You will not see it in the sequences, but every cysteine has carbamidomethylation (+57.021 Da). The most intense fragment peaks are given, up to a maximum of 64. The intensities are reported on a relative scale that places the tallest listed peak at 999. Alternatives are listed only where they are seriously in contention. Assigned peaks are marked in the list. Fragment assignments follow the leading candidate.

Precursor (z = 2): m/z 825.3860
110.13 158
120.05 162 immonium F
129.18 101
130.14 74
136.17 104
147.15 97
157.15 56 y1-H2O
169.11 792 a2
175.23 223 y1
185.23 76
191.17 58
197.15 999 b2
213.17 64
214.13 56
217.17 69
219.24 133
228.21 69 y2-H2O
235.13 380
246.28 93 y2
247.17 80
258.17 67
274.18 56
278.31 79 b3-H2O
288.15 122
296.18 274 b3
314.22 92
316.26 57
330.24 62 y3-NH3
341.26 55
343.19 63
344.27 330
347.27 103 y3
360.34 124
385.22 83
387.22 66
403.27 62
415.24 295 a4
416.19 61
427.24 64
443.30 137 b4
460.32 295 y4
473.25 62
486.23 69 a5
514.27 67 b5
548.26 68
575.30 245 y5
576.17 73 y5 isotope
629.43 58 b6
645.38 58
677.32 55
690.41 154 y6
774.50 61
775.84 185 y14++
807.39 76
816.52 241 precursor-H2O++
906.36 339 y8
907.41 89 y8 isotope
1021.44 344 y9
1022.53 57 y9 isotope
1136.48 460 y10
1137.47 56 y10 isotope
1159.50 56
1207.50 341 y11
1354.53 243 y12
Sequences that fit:
1. VPVFADDSEDDITAR	99%
Molecular formula: C70H108N18O28 | Calculated mass: 1648.7580 Da | Error: -0.4 ppm | Intensity explained: 68% | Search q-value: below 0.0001 | Precursor neutral mass: 1648.757 Da | Order taken from the database: S8-E9

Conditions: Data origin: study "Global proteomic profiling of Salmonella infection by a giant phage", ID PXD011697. Conditions of this sample: organism: Salmonella enterica serovar Typhimurium; material: cells; medium: M9CA medium with glucose. Cleavage enzyme: trypsin. Mass spectrometer used: Orbitrap Fusion Lumos. The fragment scans are low resolution (about ±0.5 m/z).